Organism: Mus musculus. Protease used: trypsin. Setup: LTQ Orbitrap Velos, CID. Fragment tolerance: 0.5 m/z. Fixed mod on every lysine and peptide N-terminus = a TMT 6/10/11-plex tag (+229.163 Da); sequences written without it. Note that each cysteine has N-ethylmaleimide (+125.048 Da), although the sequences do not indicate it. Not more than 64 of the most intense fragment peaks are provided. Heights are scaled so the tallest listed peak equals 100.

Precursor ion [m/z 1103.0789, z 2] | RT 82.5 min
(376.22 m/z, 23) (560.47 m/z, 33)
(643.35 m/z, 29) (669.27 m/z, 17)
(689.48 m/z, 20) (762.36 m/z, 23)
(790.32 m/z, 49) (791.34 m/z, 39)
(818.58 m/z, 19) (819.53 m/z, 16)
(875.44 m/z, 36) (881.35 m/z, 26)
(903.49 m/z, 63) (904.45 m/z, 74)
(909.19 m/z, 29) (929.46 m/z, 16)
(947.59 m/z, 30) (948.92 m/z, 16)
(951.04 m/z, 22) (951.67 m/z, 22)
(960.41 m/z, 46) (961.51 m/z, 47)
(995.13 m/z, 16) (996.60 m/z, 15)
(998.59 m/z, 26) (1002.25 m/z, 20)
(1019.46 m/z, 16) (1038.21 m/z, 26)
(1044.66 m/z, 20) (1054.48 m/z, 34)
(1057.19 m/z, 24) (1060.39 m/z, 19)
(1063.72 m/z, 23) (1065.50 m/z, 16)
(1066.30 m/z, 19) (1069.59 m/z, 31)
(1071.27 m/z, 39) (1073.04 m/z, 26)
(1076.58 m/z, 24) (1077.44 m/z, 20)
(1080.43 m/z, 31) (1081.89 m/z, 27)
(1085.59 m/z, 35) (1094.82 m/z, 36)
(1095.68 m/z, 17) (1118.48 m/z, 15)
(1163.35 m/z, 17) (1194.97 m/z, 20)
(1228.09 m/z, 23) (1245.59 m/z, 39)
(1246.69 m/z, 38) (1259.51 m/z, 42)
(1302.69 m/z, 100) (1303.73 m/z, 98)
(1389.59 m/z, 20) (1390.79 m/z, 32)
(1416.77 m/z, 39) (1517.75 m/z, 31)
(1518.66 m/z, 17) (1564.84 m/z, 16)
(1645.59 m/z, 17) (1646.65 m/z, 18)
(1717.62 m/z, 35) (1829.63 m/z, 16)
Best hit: GCQFLGPAMQEEALK
Conf.: 99%
Modified residues: only the fixed ones | Molecular formula: C92[13C]8H159N21[15N]2O28S2 | Share of listed intensity explained: 41% | Stretches of unproven order: G1-Q3, P7-M9, A13-L14
Identified fragments:
| m/z | ion |
|---|---|
| 376.22 | y1 |
| 560.47 | y3 |
| 643.35 | b3 |
| 689.48 | y4 |
| 762.36 | a4 |
| 790.32 | b4 |
| 818.58 | y5 |
| 875.44 | a5 |
| 903.49 | b5 |
| 929.46 | y6-NH3 |
| 951.04 | y14-H2O^2+ |
| 960.41 | b6 |
| 1094.82 | precursor-NH3^2+ |
| 1245.59 | y9 |
| 1246.69 | y9 isotope |
| 1259.51 | b9 |
| 1302.69 | y10 |
| 1303.73 | y10 isotope |
| 1645.59 | b12 |
| 1646.65 | b12 isotope |